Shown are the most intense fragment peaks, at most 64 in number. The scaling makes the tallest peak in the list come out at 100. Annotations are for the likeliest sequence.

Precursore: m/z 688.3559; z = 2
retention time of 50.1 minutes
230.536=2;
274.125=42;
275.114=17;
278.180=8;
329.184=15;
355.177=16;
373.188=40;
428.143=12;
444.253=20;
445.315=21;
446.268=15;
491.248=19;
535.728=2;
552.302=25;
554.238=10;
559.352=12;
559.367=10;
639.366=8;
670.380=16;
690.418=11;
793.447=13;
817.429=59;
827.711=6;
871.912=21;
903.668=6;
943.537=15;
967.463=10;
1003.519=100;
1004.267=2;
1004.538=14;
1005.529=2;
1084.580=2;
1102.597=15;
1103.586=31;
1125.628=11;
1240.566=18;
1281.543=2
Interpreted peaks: 446.268 (y4); 559.352 (y5 +L); 817.429 (y7 +EE); 1003.519 (y8 +W); 1102.597 (y9 +V); 373.188 (b3 +SWV); 670.380 (y6-H2O); 1084.580 (y9-H2O); 355.177 (b3-H2O)
Sequences that fit:
- SWVWEELTAVR (0.99)
Formula: C64H94N16O18
Calculated monoisotopic mass: 1374.6932 Da
Intensity explained: 43%
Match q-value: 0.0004
Protein's organism: Chlamydomonas reinhardtii

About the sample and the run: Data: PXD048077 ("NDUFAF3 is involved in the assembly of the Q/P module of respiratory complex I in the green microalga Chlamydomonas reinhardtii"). Derived from Chlamydomonas reinhardtii. The sample was digested using trypsin. Acquisition was done on Q Exactive.